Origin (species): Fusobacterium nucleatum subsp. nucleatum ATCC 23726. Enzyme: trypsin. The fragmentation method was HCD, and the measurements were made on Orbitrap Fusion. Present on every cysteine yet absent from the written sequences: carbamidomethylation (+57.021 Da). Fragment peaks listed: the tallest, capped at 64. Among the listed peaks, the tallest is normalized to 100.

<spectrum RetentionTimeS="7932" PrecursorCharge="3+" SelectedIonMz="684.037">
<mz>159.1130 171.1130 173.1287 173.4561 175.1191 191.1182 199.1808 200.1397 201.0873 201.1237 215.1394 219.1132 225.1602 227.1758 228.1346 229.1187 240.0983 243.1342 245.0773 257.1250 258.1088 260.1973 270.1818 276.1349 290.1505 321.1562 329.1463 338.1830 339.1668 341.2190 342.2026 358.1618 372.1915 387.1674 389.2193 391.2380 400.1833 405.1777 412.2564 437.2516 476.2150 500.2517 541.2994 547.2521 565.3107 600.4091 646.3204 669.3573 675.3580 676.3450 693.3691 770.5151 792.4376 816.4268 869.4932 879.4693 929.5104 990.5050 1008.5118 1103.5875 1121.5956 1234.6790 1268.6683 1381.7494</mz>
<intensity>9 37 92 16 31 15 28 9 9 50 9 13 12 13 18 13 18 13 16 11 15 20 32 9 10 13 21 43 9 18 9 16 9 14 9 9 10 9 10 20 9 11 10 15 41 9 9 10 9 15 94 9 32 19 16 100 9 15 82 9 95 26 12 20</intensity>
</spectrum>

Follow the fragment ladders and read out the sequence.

The precursor's neutral mass is 2049.089 Da, given m/z 684.037 and charge 3+.

y series, reading in from the C-terminus, initial value water plus a proton (19.018):
y1 175.1191: +156.1013 = R
y2 338.1830: +163.0639 = Y
y3 437.2516: +99.0686 = V
y4 565.3107: +128.0591 = Q
y5 693.3691: +128.0584 = Q
y6 792.4376: +99.0685 = V
y7 879.4693: +87.0317 = S
y8 1008.5118: +129.0425 = E
y9 1121.5956: +113.0838 = L/I
y10 1234.6790: +113.0834 = L/I
y11 1381.7494: +147.0704 = F
Interval from the last y ion to the full peptide (MH+): 668.35 = a gap (residues unknown)

b series | from N-terminus | start H+ (1.007):
b2 171.1130: +170.1057 = a gap that may be A + V, or G + L/I (this step gives no order)
b3 270.1818: +99.0688 = V
b4 341.2190: +71.0372 = A
b5 412.2564: +71.0374 = A
b6 541.2994: +129.0430 = E
b7 669.3573: +128.0579 = Q
b8 816.4268: +147.0695 = F
b9 929.5104: +113.0836 = L/I

Together the steps give <170.1057>VAAEQFLLESVQQVYR, with each open stretch written as its mass. Each L may be isoleucine.

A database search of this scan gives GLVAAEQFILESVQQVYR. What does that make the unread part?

- GL: calculated 170.106, observed 170.1057
Peptide mass: 2049.089 Da (calculated).

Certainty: 99%
Annotated peaks:
| m/z | ion |
|---|---|
| 171.1130 | b(2) |
| 175.1191 | y(1) |
| 199.1808 | internal-IL-28 |
| 200.1397 | internal-VQ-28 |
| 201.0873 | internal-AE |
| 215.1394 | internal-LE-28 |
| 227.1758 | internal-IL |
| 228.1346 | internal-VQ |
| 240.0983 | internal-EQ-18 |
| 243.1342 | internal-LE |
| 257.1250 | internal-QQ |
| 258.1088 | internal-EQ |
| 270.1818 | b(3) |
| 276.1349 | internal-QF |
| 321.1562 | y(2)-17 |
| 329.1463 | internal-AEQ |
| 338.1830 | y(2) |
| 341.2190 | b(4) |
| 387.1674 | internal-EQF-18 |
| 389.2193 | internal-QFI |
| 400.1833 | internal-AAEQ |
| 405.1777 | internal-EQF |
| 412.2564 | b(5) |
| 437.2516 | y(3) |
| 476.2150 | internal-AEQF |
| 541.2994 | b(6) |
| 565.3107 | y(4) |
| 669.3573 | b(7) |
| 676.3450 | y(5)-17 |
| 693.3691 | y(5) |
| 792.4376 | y(6) |
| 816.4268 | b(8) |
| 879.4693 | y(7) |
| 929.5104 | b(9) |
| 990.5050 | y(8)-18 |
| 1008.5118 | y(8) |
| 1103.5875 | y(9)-18 |
| 1121.5956 | y(9) |
| 1234.6790 | y(10) |
| 1381.7494 | y(11) |